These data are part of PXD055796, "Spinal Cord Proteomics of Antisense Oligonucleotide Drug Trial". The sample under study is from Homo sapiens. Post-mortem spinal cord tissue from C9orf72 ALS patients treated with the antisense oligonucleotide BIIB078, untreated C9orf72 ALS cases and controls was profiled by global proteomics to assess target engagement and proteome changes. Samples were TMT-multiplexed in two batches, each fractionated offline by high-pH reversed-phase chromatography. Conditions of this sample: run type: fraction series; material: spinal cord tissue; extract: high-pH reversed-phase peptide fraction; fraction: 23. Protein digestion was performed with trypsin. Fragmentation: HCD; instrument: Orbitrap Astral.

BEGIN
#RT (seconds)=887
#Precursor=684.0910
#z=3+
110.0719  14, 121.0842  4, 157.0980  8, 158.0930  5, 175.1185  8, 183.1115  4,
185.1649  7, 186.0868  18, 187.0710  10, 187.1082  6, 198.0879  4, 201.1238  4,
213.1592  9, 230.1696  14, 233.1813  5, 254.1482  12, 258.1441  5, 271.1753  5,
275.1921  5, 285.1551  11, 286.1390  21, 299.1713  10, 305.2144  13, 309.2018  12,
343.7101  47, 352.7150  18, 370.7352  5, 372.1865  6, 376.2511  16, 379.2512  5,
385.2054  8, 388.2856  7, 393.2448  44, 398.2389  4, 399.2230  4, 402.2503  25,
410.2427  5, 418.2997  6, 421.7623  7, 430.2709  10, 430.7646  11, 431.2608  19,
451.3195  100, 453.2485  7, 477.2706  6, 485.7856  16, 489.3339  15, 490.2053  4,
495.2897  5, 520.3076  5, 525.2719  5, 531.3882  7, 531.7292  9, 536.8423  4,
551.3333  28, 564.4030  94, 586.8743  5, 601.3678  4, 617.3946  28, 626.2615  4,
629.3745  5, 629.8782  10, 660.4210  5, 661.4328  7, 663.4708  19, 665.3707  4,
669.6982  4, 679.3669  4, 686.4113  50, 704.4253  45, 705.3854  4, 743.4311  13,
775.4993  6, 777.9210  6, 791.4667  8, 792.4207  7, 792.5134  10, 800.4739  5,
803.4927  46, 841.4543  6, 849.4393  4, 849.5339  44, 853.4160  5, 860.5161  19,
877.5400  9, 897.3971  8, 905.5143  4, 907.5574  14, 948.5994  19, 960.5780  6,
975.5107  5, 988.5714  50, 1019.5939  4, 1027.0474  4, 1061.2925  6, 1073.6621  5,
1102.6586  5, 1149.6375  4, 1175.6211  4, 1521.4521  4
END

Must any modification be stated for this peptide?
Yes. Modification list: a TMTpro tag on the N-terminus and a TMTpro tag on K13.

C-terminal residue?
Lysine, i.e. K.

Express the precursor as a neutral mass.
M = (m/z − 1.00728) × 3 = 2049.251 Da.

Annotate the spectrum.
451.3195 -> y1 +K[+304.2071], 376.2511 -> b1 +[+304.2071]-A, 489.3339 -> b2 +I, 704.4253 -> b4 +NT, 988.5714 -> b7 +LNG, 800.4739 -> b12²⁺, 775.4993 -> y4-H2O, 686.4113 -> b4-H2O, 791.4667 -> b12-H2O²⁺, 960.5780 -> a7, 285.1551 -> int. LNG, 398.2389 -> int. LNGL, 305.2144 -> intact tag

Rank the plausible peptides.
[+304.2071]-AINTLNGLRLQTK[+304.2071]
Confidence in the match: 90%
Further peaks fit a co-eluting peptide: [+304.2071]-ALQSVGQIVGEVLK[+304.2071] (3+), giving 564.4030 -> y2, 617.3946 -> b3, 663.4708 -> y3, 792.5134 -> y4, 803.4927 -> b5, 849.5339 -> y5, 860.5161 -> b6, 948.5994 -> y6